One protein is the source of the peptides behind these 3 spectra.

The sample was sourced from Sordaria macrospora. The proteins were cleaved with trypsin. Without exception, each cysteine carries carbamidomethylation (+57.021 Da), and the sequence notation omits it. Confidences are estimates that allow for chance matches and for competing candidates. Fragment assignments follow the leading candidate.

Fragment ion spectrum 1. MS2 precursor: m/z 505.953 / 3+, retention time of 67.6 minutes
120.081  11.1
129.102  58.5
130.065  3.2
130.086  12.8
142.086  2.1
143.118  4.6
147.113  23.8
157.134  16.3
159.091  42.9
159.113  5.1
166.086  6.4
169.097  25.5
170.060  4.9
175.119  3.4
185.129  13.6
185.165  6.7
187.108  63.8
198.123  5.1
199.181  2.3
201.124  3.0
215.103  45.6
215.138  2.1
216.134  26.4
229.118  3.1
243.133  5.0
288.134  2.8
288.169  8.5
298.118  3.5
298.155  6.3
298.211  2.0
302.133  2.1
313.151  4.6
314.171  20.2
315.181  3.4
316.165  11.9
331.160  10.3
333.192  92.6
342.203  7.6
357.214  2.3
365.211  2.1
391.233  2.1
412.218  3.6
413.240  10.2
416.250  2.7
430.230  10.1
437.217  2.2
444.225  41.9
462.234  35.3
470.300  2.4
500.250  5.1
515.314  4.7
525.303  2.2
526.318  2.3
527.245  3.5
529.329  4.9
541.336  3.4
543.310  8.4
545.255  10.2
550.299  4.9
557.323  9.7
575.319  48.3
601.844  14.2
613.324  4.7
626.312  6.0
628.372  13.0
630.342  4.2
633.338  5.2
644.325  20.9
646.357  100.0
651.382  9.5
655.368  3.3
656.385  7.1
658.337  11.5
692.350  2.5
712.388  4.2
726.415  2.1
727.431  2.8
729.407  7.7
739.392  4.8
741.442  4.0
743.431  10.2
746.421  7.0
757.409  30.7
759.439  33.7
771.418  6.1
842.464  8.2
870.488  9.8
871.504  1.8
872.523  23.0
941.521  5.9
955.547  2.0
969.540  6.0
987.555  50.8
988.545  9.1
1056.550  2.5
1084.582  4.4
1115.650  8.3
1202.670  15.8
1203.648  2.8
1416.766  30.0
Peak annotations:
129.102 y(1)-H2O
130.086 y(1)-NH3
147.113 y(1)
157.134 int. LA-CO
159.091 imm(W)
185.129 int. LA
187.108 a(2)
198.123 int. SK-H2O
201.124 int. DL-CO
215.103 b(2)
215.138 int. IE-CO
216.134 int. SK
229.118 int. DL
243.133 int. IE
298.211 int. LLA
302.133 int. DVS
313.151 int. SKD-H2O
314.171 b(3)
315.181 y(2)-H2O
316.165 y(2)-NH3
331.160 int. SKD
333.192 y(2)
342.203 int. DLL
357.214 int. KDL
413.240 int. DLLA
430.230 int. DVSK
444.225 y(3)-H2O
462.234 y(3)
470.300 int. KDLL
500.250 int. AIEW
575.319 y(4)
601.844 y(10)++
626.312 b(6)-H2O
644.325 b(6)
646.357 y(5)
651.382 y(11)++
739.392 b(7)-H2O
757.409 b(7)
759.439 y(6)
870.488 b(8)
872.523 y(7)
941.521 b(9)
969.540 y(8)-H2O
987.555 y(8)
1115.650 y(9)
1202.670 y(10)
1416.766 y(12)
Matches:
#1 VDVSKDLLAIEWK | 99%

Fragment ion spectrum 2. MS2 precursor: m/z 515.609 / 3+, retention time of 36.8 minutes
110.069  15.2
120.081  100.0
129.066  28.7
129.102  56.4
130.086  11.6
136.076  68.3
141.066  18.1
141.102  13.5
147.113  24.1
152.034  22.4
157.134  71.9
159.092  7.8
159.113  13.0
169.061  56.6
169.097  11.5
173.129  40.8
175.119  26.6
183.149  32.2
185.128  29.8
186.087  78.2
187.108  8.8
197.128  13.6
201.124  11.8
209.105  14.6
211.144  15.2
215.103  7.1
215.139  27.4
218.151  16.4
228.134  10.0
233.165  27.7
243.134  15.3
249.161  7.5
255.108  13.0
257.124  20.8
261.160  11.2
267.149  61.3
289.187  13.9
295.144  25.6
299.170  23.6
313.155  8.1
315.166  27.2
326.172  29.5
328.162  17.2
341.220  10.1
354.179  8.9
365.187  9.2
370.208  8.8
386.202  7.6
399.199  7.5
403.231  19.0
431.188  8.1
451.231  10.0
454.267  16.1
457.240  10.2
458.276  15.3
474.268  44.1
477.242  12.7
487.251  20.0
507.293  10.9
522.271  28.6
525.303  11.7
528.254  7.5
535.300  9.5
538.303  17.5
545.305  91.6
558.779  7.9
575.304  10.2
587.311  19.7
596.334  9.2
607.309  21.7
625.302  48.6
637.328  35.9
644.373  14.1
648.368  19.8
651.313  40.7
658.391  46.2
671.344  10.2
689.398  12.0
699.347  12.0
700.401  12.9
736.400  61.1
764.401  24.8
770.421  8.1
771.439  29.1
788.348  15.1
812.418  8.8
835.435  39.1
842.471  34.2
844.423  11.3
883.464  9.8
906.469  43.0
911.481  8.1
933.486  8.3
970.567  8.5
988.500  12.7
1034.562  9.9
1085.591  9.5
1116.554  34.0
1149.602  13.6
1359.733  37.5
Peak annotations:
169.061 b(2)-NH3
175.119 y(1)
186.087 b(2)
458.276 y(4)-CH4SO
522.271 y(4)
575.304 y(10)++
587.311 y(5)-CH4SO
651.313 y(5)
700.401 y(6)-CH4SO
764.401 y(6)
771.439 y(7)-CH4SO
835.435 y(7)
842.471 y(8)-CH4SO
906.469 y(8)
970.567 y(9)-CH4SO
1034.562 y(9)
1085.591 y(10)-CH4SO
1149.602 y(10)
1359.733 y(12)
Matches:
#1 GQPLDKAALESM[+15.9949]LR | 99%
Likely interfering peptide: ALNASVDSQLAANAAK/3 at m/z 515.27, with y(1) 147.113, b(2) 185.128, y(2) 218.151, y(3) 289.187, b(3) 299.170, b(4) 370.208, y(4) 403.231, b(5) 457.240, y(5) 474.268, y(6) 545.305, y(7) 658.391

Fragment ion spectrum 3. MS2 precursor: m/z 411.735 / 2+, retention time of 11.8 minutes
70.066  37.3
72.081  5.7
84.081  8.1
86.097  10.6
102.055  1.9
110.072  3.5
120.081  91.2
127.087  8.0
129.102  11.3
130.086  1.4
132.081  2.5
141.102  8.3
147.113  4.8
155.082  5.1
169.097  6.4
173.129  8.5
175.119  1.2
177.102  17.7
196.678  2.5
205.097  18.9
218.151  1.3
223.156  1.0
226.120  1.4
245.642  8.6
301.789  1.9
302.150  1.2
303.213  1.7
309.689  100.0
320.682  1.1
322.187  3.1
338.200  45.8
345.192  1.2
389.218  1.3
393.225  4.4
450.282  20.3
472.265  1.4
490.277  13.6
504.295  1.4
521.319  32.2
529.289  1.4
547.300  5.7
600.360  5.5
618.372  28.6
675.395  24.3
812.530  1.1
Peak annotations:
70.066 imm(P)
84.081 imm(K-NH3)
120.081 imm(F)
127.087 int. GP-CO
129.102 y(1)-H2O
130.086 y(1)-NH3
141.102 int. PA-CO
147.113 y(1)
155.082 int. GP
169.097 int. PA
177.102 a(2)
205.097 b(2)
226.120 int. GPA
302.150 b(3)
303.213 y(2)
309.689 y(5)++
338.200 y(6)++
450.282 y(3)
472.265 int. PAFR
504.295 y(4)-NH3
521.319 y(4)
618.372 y(5)
675.395 y(6)
Matches:
#1 FGPAFRK | 99%

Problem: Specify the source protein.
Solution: glycine--tRNA ligase (SMACR_08842, A0A8S8ZGD1).

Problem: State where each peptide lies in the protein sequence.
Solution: GQPLDKAALESMLR (80-93), FGPAFRK (498-504), VDVSKDLLAIEWK (546-558).

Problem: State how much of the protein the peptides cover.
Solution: Coverage by residue: 34 of 733 (5%).